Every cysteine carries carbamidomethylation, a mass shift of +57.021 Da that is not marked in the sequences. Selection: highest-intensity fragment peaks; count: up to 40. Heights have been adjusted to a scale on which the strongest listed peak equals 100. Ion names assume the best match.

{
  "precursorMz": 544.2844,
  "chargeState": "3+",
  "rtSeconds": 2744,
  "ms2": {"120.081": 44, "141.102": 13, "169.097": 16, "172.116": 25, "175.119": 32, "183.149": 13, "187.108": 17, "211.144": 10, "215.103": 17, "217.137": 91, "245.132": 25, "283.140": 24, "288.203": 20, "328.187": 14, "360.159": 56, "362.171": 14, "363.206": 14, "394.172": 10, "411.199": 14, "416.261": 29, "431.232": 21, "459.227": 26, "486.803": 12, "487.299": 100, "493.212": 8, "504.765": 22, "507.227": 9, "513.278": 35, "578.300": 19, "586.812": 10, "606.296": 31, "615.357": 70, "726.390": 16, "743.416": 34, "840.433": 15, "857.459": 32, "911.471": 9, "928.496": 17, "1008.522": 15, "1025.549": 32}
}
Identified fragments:
| m/z | ion |
|---|---|
| 120.081 | imm. F |
| 141.102 | internal-PA-CO |
| 169.097 | internal-PA |
| 175.119 | y1 |
| 187.108 | internal-DV-CO |
| 215.103 | internal-DV |
| 217.137 | a2 |
| 245.132 | b2 |
| 283.140 | internal-PAN |
| 288.203 | y2 |
| 328.187 | internal-LDV |
| 360.159 | b3 |
| 362.171 | internal-DVF |
| 411.199 | internal-PANQ |
| 416.261 | y3 |
| 431.232 | a4 |
| 459.227 | b4 |
| 487.299 | y4 |
| 504.765 | y9-NH3^2 |
| 513.278 | y9^2 |
| 578.300 | y10-NH3^2 |
| 586.812 | y10^2 |
| 606.296 | b5 |
| 615.357 | y5 |
| 726.390 | y6-NH3 |
| 743.416 | y6 |
| 840.433 | y7-NH3 |
| 857.459 | y7 |
| 911.471 | y8-NH3 |
| 928.496 | y8 |
| 1008.522 | y9-NH3 |
| 1025.549 | y9 |
Putative IDs:
* MLDVFPANQQAQIR - 99%
PTMs: none
Molecular formula: C71H115N21O21S
Calculated monoisotopic mass: 1629.8297 Da
Error: +1.0 ppm
Cleavages seen: 12 of 13
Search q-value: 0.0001
Protein match: Twitching motility protein (pilT, P74463)
Organism: Synechocystis sp.
Observed mass: 1629.831 Da

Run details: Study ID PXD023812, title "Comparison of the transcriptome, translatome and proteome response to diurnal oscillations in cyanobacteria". The sample derives from Synechocystis sp. PCC 6803 substr. GT-I. Recorded for this sample: strain: PCC 6803 substrain GT-I; material: cells; medium: BG-11; setting: turbidostat photobioreactor, artificial day-night light regime, 7% CO2. The protein sample was treated with trypsin for digestion. Acquisition details: instrument Q Exactive HF, fragmentation HCD.